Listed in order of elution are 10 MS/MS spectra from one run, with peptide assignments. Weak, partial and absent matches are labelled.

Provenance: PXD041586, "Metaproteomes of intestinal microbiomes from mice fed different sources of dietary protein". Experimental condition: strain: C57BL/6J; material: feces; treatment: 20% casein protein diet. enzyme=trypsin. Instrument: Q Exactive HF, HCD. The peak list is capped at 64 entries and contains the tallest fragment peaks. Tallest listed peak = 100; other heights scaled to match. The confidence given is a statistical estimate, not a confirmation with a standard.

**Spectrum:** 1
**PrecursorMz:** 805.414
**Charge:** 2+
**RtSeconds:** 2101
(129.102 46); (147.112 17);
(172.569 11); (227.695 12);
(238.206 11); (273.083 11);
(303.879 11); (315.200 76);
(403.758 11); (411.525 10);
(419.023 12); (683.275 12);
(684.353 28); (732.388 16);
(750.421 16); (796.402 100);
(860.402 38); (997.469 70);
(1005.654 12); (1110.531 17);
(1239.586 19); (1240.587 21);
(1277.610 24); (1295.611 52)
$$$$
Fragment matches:
129.102: y_1-H2O
147.112: y_1
315.200: y_3
796.402: p-H2O^2
860.402: y_8
997.469: y_9
1239.586: y_11
1240.587: y_11 iso1
1277.610: b_11-H2O
1295.611: b_11
Hits:
#1 EIKELHSNTQDPAK [0.90]
Mods: none; Formula: C68H112N20O25; Share of listed intensity explained: 71%; Stretches of unproven order: E1-K3, E4-L5, S7-D11, P12-A13

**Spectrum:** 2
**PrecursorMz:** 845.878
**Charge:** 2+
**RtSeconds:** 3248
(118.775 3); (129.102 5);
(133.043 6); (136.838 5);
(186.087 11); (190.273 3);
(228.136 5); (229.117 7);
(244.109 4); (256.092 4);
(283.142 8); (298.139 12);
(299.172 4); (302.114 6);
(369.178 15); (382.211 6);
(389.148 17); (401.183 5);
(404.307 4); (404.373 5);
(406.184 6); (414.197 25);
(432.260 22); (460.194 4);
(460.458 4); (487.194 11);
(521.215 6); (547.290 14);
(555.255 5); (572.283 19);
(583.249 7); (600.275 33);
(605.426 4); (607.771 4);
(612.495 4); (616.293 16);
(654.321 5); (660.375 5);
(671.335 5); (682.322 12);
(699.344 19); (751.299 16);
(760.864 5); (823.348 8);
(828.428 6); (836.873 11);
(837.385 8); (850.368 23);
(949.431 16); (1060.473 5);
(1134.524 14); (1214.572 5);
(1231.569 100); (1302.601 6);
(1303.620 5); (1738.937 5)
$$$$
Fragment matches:
133.043: immonium C(cam)
186.087: internal GQ
229.117: b_2
389.148: b_3
406.184: y_3
521.215: y_4
607.771: y_11-NH3^2
616.293: y_11^2
751.299: y_6
836.873: p-H2O^2
850.368: y_7
949.431: y_8
1060.473: y_9-NH3
1134.524: y_10
1231.569: y_11
1302.601: y_12
Hits:
#1 IDC[+57.0215]APGQVVTEDAC[+57.0215]R [0.99]
Mods: carbamidomethylation on C3 and carbamidomethylation on C14; Formula: C67H111N21O26S2; Share of listed intensity explained: 45%; Stretches of unproven order: I1-D2, G6-Q7, T10-E11, A13-R15

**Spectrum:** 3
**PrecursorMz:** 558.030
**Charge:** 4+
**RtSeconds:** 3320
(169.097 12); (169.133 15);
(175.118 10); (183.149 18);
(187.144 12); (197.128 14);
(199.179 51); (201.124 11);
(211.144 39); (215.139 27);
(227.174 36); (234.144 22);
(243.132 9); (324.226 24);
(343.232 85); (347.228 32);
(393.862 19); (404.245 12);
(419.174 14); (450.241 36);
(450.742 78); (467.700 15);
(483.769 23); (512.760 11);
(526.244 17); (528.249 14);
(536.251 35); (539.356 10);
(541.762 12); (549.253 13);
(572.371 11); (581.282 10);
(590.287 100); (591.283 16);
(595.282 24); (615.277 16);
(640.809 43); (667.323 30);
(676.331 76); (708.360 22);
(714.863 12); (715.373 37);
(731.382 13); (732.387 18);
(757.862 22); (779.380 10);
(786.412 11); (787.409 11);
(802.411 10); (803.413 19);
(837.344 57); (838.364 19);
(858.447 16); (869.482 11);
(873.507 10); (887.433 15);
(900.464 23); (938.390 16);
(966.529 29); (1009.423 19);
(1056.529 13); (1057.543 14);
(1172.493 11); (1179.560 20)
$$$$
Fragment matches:
199.179: a_2
227.174: b_2
343.232: y_3
393.862: y_10^3
541.762: y_9^2
581.282: y_10-H2O^2
590.287: y_10^2
591.283: b_15^3
640.809: y_11^2
667.323: y_12-H2O^2
676.331: y_12^2
715.373: b_6
757.862: y_13^2
1179.560: y_10
Hits:
#1 LLLTNC[+57.0215]YATPSEDRHDPVK [0.90]
Mods: carbamidomethylation on C6; Formula: C96H153N27O32S; Share of listed intensity explained: 37%; Stretches of unproven order: L3-C6, S11-H15, P17-K19

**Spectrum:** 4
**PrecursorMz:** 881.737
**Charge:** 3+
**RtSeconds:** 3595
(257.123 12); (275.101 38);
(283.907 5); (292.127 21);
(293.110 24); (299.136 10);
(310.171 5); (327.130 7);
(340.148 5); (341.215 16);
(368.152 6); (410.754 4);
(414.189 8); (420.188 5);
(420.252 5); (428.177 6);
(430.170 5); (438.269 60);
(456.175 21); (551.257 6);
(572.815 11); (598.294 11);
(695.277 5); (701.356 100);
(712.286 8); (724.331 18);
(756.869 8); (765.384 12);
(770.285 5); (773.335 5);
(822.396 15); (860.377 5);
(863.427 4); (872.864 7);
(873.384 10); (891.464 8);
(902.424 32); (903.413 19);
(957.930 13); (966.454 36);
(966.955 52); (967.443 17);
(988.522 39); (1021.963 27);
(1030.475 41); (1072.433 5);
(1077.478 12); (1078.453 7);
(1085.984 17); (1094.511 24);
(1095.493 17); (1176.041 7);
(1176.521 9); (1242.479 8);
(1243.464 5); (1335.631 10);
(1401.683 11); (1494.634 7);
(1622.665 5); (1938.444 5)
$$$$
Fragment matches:
257.123: internal QQ
275.101: b_2-H2O
292.127: internal YQ
293.110: b_2
299.136: internal YY-CO
327.130: internal YY
341.215: y_3
414.189: internal PC[+57.0215]R
420.188: internal YQQ
428.177: a_3
438.269: y_4
456.175: b_3
572.815: y_10^2
598.294: y_5
701.356: y_12^2
712.286: b_5
756.869: y_13-NH3^2
765.384: y_13^2
822.396: y_14^2
891.464: y_8
902.424: y_15^2
957.930: y_16-NH3^2
966.454: y_16^2
966.955: y_16^2 iso1
988.522: y_9
1021.963: y_17-NH3^2
1030.475: y_17^2
1085.984: y_18-NH3^2
1094.511: y_18^2
1176.041: y_19^2
1242.479: b_9
1401.683: y_12
Hits:
#1 [+42.0106]-SYYQQQC[+57.0215]NQPC[+57.0215]RPPPVC[+57.0215]PPPK [0.99]
Mods: acetylation on the N-terminus, carbamidomethylation on C7, carbamidomethylation on C11 and carbamidomethylation on C17; Formula: C114H171N33O34S3; Share of listed intensity explained: 76%; Stretches of unproven order: S1-Y2, P10-C11, P14-V16, P19-K21

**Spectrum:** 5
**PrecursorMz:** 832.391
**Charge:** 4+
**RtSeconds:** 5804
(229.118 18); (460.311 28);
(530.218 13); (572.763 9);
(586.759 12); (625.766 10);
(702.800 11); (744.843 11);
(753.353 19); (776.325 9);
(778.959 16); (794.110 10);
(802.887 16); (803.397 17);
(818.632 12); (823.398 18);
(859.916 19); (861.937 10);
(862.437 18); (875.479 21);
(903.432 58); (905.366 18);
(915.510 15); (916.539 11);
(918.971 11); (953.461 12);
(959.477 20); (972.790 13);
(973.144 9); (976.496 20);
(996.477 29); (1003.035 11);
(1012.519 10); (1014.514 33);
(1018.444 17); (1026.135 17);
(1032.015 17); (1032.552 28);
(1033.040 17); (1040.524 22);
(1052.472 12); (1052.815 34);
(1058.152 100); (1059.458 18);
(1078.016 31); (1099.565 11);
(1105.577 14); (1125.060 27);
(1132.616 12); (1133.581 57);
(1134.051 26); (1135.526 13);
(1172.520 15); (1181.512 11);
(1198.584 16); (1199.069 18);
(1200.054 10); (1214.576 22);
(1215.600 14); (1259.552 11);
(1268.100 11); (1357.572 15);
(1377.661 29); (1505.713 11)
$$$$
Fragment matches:
460.311: y_4
530.218: b_9^2
586.759: b_10^2
702.800: b_12-H2O^2
744.843: y_14-NH3^2
753.353: y_14^2
802.887: y_15^2
859.916: y_16^2
875.479: y_9
903.432: y_17^2
996.477: y_19^2
1058.152: y_28^3
1078.016: y_20^2
1099.565: y_11
1172.520: b_10
1199.069: y_22^2
1377.661: y_13
1505.713: y_14
Hits:
#1 GPPC[+57.0215]YFAHELYSVSNVQYDSHGATADISLK [0.90]
Mods: carbamidomethylation on C4; Formula: C148H216N38O48S; Share of listed intensity explained: 37%; Stretches of unproven order: G1-P2, P3-H8, S12-V13, Y18-D19, S20-H21, G22-D26, I27-K30

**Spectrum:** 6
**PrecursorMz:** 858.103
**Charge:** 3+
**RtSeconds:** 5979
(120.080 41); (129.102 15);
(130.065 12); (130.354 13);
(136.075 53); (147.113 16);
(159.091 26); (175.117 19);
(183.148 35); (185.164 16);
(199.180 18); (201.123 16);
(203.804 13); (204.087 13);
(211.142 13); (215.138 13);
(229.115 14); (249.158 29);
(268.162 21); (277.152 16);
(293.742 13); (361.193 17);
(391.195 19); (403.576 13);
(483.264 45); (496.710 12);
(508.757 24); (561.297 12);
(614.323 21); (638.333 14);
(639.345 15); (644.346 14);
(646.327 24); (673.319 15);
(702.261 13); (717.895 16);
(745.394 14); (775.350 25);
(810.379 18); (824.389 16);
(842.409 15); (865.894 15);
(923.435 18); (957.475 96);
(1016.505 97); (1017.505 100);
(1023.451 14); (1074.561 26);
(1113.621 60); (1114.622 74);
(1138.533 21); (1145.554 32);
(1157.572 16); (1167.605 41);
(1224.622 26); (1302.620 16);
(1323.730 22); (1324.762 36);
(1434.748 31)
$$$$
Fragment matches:
120.080: immonium F
136.075: immonium Y
175.117: y_1
268.162: internal PIG
483.264: y_4
646.327: y_5
673.319: b_8-H2O
717.895: y_13^2
745.394: y_6
842.409: y_7-H2O
957.475: y_8
1138.533: b_12
1167.605: y_10
1224.622: y_11
1434.748: y_13
Hits:
#1 TASGGAFVM[+15.9949]SNVPIGPLPDVYPPNR [0.90]
Mods: oxidation on M9; Formula: C115H178N30O35S; Share of listed intensity explained: 31%; Stretches of unproven order: T1-V12, P13-I14, P16-L17, P18-D19, P22-N24

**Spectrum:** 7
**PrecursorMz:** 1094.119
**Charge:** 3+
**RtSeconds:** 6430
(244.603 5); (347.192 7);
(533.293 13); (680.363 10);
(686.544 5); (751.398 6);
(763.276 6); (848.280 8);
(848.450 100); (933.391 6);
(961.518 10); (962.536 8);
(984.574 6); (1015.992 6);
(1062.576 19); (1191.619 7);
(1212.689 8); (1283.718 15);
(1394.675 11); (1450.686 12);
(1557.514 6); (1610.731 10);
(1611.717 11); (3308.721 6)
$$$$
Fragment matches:
347.192: y_3
533.293: y_5
680.363: y_6
751.398: y_7
848.450: y_8
961.518: y_9
1062.576: y_10
1191.619: y_11
1450.686: y_14
1557.514: b_13
1610.731: y_15
Hits:
#1 YDMM[+15.9949]GTC[+57.0215]SYTMAELC[+57.0215]GSDETLPAFSVEAK [0.30]
#2 YDM[+15.9949]MGTC[+57.0215]SYTMAELC[+57.0215]GSDETLPAFSVEAK [0.30]
#3 YDMMGTC[+57.0215]SYTM[+15.9949]AELC[+57.0215]GSDETLPAFSVEAK [0.25]
The fragments leave the site open.

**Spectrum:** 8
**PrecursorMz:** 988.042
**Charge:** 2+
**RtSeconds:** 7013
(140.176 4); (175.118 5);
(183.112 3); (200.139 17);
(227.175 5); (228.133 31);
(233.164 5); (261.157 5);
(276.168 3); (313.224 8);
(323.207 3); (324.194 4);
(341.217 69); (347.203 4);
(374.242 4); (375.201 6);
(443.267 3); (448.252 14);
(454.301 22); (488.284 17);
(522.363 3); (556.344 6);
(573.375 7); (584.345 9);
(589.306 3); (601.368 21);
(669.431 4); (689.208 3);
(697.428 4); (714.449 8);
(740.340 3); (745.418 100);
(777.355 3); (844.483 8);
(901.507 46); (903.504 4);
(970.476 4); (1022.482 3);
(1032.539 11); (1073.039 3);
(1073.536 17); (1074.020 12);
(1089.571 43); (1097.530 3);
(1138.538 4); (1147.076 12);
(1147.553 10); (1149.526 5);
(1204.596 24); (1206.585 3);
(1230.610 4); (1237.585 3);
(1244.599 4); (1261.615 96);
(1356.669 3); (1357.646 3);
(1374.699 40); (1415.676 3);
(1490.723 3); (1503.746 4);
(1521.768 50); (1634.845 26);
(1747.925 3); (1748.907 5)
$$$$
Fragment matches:
175.118: y_1
200.139: a_2
227.175: internal LI
228.133: b_2
233.164: internal IF-CO
261.157: internal IF
276.168: y_2
313.224: a_3
323.207: b_3-H2O
324.194: b_3-NH3
341.217: b_3
347.203: y_3
374.242: internal IIF
448.252: y_4
454.301: b_4
573.375: a_5
584.345: b_5-NH3
601.368: b_5
697.428: b_6-NH3
714.449: b_6
745.418: y_7
844.483: y_8
901.507: y_9
1032.539: y_10
1089.571: y_11
1204.596: y_12
1244.599: y_13-NH3
1261.615: y_13
1374.699: y_14
1503.746: y_15-H2O
1521.768: y_15
1634.845: y_16
1747.925: y_17
Hits:
#1 NLIIFLGDGMGVPTVTATR [0.99]
Mods: none; Formula: C88H147N23O26S; Share of listed intensity explained: 81%; Stretches of unproven order: N1-L2, P13-V15

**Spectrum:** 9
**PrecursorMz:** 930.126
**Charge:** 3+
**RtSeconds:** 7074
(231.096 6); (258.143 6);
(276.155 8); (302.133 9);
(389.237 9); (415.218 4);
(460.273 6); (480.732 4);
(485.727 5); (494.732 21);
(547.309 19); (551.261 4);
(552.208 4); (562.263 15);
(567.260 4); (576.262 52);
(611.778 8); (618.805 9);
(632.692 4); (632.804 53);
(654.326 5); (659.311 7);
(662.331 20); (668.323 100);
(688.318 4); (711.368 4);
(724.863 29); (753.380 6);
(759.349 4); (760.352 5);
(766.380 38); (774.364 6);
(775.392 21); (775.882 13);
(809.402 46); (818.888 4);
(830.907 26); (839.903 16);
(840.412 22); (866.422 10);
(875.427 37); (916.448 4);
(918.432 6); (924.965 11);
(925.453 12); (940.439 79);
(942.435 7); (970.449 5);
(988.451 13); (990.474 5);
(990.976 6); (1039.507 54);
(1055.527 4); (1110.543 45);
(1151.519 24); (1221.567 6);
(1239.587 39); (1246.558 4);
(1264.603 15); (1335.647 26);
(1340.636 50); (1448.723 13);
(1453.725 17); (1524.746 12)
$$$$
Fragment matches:
231.096: internal TE
258.143: y_2-H2O
276.155: y_2
302.133: internal TEA
389.237: y_3
415.218: internal ALTE
460.273: y_4
485.727: b_10-H2O^2
494.732: b_10^2
547.309: y_5
551.261: b_5
567.260: b_11-H2O^2
576.262: b_11^2
611.778: y_11-NH3^2
632.804: b_12^2
659.311: b_13-H2O^2
662.331: y_6
668.323: b_13^2
688.318: b_6
724.863: b_14^2
759.349: b_7
766.380: b_15-H2O^2
775.392: b_15^2
809.402: y_7
830.907: b_16-H2O^2
839.903: b_16^2
840.412: b_16^2 iso1
866.422: b_17-H2O^2
875.427: b_17^2
916.448: b_18-NH3^2
924.965: b_18^2
940.439: y_8
970.449: b_10-H2O
988.451: b_10
990.474: b_19^2
990.976: b_19^2 iso1
1039.507: y_9
1110.543: y_10
1151.519: b_11
1221.567: y_11-H2O
1239.587: y_11
1264.603: b_12
1335.647: b_13
1340.636: y_12
1448.723: b_14
1453.725: y_13
1524.746: y_14
Hits:
#1 IDQGHHAGTAYLALTEAVMFDSAIEK [0.99]
Mods: none; Formula: C123H190N32O40S; Share of listed intensity explained: 90%; Stretches of unproven order: I1-H5, G8-A10, E25-K26

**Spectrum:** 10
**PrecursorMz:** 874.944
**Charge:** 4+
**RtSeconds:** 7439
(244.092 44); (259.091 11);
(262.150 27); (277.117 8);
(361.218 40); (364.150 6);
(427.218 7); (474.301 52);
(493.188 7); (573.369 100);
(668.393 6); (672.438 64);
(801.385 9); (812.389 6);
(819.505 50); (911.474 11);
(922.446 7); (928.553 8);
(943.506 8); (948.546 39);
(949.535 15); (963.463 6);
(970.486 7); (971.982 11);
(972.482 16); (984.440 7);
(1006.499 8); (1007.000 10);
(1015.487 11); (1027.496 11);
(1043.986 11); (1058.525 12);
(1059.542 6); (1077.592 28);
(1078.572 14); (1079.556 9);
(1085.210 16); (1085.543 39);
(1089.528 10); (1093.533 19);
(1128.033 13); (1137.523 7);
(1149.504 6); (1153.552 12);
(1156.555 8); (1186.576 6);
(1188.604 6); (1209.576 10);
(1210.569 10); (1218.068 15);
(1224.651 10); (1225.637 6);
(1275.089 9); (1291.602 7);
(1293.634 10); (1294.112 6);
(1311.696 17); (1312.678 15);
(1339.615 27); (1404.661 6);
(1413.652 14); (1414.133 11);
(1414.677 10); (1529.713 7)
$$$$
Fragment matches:
244.092: b_2
259.091: internal EE
262.150: y_2
277.117: internal FE
361.218: y_3
364.150: internal SFE
427.218: internal PTID
474.301: y_4
493.188: internal SFEE
573.369: y_5
668.393: internal PTIDKI
672.438: y_6
819.505: y_7
911.474: b_8
922.446: b_16^2
948.546: y_8
1043.986: b_19^2
1077.592: y_9
1085.210: y_29^3
1085.543: y_29^3 iso1
1093.533: b_20^2
1128.033: b_21-H2O^2
1210.569: b_22^2
1224.651: y_10
1275.089: b_23^2
1293.634: y_23^2
1311.696: y_11
1339.615: b_24^2
1404.661: b_25-NH3^2
Hits:
#1 DQPTIDKIFQDLDADKDGAVSFEEFVVLVSR [0.90]
Mods: none; Formula: C156H242N38O53; Share of listed intensity explained: 68%; Stretches of unproven order: D1-Q2, P3-I8, F9-K16, D17-A19, S30-R31